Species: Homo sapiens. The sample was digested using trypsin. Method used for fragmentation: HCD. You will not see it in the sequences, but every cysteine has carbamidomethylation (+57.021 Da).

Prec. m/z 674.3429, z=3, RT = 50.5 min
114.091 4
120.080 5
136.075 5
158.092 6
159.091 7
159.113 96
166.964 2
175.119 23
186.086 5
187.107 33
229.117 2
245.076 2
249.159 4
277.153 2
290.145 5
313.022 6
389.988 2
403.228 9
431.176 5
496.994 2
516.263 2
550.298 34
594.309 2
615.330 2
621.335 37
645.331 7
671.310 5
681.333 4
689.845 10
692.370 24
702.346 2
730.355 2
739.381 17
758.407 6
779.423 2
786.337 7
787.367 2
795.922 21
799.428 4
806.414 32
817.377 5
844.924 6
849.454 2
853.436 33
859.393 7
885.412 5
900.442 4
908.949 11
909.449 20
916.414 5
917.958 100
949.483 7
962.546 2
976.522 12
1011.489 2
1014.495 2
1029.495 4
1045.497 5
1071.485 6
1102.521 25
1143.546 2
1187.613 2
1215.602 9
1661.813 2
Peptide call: SVEDLVRMDGINAAFLDR (confidence 99%)
Modified residues: none
Elemental formula: C86H141N25O29S
Calculated monoisotopic mass: 2020.0048 Da
Bonds covered: 16 of 17
Protein match: Endonuclease/exonuclease/phosphatase family domain-containing protein 1 (EEPD1, Q7L9B9)
Order not shown by the fragments: M8-D9
Fragment assignments: 917.958 y16++ | 159.113 a2+ | 621.335 y5+ | 550.298 y4+ | 853.436 y15++ | 187.107 b2+ | 806.414 y7+ | 1102.521 b10+ | 692.370 y6+ | 175.119 y1+ | 795.922 y14++ | 909.449 y16-NH3++ | 739.381 y13++ | 976.522 y9+ | 908.949 y16-H2O++ | 689.845 y12++ | 1215.602 b11+ | 403.228 y3+ | 645.331 y17+++ | 844.924 y15-NH3++ | 158.092 y1-NH3+ | 186.086 int(NA) | 120.080 imm(F) | 1045.497 b9+ | 431.176 b4+ | 290.145 y2+ | 799.428 b7+ | 681.333 y12-NH3++ | 245.076 int(ED) | 1187.613 a11+ | 229.117 int(VE)